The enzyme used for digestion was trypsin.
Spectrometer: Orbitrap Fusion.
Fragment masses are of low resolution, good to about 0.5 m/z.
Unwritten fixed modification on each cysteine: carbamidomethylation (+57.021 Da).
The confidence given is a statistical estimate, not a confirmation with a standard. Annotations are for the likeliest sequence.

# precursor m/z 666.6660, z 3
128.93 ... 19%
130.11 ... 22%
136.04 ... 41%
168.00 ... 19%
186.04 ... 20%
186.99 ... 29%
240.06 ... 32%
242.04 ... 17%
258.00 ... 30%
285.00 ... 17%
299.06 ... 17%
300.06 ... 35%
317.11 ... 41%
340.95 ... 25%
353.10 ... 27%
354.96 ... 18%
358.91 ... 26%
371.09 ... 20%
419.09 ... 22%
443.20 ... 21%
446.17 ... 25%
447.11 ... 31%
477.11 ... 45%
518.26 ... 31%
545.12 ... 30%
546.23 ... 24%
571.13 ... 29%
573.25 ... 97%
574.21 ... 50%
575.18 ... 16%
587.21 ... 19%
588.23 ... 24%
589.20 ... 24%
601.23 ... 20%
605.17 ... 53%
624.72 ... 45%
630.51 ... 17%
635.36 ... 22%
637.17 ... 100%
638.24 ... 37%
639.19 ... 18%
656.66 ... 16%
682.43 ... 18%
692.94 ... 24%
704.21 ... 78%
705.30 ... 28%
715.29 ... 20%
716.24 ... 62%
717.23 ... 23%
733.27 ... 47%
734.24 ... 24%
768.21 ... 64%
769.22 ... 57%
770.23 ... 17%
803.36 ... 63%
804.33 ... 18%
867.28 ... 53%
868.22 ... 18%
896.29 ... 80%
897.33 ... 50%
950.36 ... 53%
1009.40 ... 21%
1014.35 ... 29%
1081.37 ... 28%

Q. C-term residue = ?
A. Lysine (K)

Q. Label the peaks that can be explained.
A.
* 477.11 = y(5)
* 605.17 = y(6) +Q
* 733.27 = y(7) +Q
* 896.29 = y(8) +Y
* 1009.40 = y(9) +L
* 258.00 = b(2) +EQ
* 371.09 = b(3) +L
* 518.26 = b(4) +F
* 589.20 = b(5) +A
* 587.21 = y(6)-H2O
* 715.29 = y(7)-H2O
* 716.24 = y(7)-NH3
* 353.10 = b(3)-H2O
* 571.13 = b(5)-H2O
* 136.04 = imm Y
* 717.23 = y(7)-NH3 isotope
* 734.24 = y(7) isotope
* 897.33 = y(8) isotope

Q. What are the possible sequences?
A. EQLFALGETLYQQGGSEK
Reliability: very strong
Also possible: none

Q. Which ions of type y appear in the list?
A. y5, y6, y7, y8 and y9.

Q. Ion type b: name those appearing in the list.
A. b2, b3, b4 and b5.